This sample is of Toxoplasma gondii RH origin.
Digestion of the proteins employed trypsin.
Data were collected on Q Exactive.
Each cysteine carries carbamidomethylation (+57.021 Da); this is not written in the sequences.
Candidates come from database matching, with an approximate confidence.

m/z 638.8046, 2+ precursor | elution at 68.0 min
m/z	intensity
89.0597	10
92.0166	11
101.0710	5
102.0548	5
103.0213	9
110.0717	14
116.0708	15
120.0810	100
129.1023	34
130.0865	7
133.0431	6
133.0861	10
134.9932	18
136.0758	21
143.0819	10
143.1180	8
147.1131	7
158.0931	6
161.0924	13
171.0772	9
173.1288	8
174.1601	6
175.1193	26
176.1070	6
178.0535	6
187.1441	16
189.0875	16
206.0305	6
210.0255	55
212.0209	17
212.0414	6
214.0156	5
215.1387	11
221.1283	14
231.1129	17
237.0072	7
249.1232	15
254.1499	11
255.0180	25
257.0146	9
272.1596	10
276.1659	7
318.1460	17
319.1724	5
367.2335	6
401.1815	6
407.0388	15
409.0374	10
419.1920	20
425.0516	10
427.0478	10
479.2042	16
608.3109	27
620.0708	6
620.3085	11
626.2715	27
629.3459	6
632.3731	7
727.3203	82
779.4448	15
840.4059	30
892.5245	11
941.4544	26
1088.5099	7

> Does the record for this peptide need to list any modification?
Negative.

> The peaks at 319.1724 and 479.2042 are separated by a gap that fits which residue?
A residue mass of 160.0306, that of cysteine (C) with carbamidomethylation, matches the observed gap of 160.0318.

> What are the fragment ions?
ion	m/z
y1+ +R	175.1193
y3+ +SG	319.1724
y4+ +C	479.2042
y5+ +F	626.2715
y6+ +T	727.3203
y7+ +I	840.4059
y8+ +T	941.4544
b2+ +ST	189.0875
y1-NH3+	158.0931
b2-H2O+	171.0772
b3-H2O+	318.1460
b4-H2O+	419.1920
a2+	161.0924
internal TI-CO	187.1441
internal TI	215.1387
internal TF-CO	221.1283
internal TF-H2O	231.1129
internal TF	249.1232
immonium F	120.0810
immonium C(cam)	133.0431

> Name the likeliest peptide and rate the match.
- STFTITFCSGR - almost certain, 99%

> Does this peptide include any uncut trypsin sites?
Missed sites: 0.

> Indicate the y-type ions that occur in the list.
y1, y3, y4, y5, y6, y7 and y8.

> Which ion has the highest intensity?
m/z 120.0810 is labelled immonium F, which refers to the immonium ion of phenylalanine.

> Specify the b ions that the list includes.
b2.